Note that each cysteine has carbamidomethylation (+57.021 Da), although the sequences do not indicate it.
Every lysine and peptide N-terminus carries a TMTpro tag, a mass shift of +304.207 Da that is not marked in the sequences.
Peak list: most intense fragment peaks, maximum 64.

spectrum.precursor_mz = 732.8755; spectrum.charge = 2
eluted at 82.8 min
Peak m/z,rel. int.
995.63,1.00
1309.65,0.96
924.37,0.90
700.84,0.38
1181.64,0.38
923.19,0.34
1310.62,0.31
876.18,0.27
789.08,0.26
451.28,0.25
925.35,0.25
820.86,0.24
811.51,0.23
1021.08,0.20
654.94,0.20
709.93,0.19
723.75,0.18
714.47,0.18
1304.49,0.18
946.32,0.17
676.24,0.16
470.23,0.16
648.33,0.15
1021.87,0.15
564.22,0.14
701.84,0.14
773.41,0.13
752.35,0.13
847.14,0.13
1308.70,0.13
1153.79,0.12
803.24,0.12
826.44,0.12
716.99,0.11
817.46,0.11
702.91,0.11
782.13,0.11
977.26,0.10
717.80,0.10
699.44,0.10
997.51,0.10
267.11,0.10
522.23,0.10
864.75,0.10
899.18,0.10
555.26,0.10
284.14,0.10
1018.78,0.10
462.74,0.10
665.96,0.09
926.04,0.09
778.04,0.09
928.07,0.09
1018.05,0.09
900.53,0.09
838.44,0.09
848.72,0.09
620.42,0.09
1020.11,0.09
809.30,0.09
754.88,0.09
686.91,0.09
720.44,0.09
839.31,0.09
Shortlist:
  VDEYLAWQH [very strong]
Formula: C62[13C]7H98N14[15N]2O19
Calculated mass: 1463.7370 Da
Share of listed intensity explained: 43%
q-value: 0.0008
Neutral mass: 1463.736 Da
Peptide ends: one end was not made by the enzyme
Fragment ions: 284.14: y(2)+, 470.23: y(3)+, 817.46: y(6)+, 946.32: y(7)+, 648.33: b(3)+, 811.51: b(4)+, 924.37: b(5)+, 995.63: b(6)+, 1181.64: b(7)+, 1309.65: b(8)+, 267.11: y(2)-NH3+, 620.42: a(3)+, 723.75: precursor-H2O++, 925.35: b(5)+ iso1, 1310.62: b(8)+ iso1

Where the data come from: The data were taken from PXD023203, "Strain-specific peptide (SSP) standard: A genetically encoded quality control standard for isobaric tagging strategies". Sample origin: Mus musculus. Experimental condition: material: liver; mixed channels: liver from 8 mouse strains (129S1/SvImJ, A/J, C57BL/6J, CAST/EiJ, NOD/ShiLtJ, NZO/HlLtJ, PWK/PhJ, WSB/EiJ). Proteins were cut into peptides with trypsin. Instrument = Orbitrap Eclipse; fragmentation = CID. Fragments were measured at unit resolution, so match them within 0.5 m/z.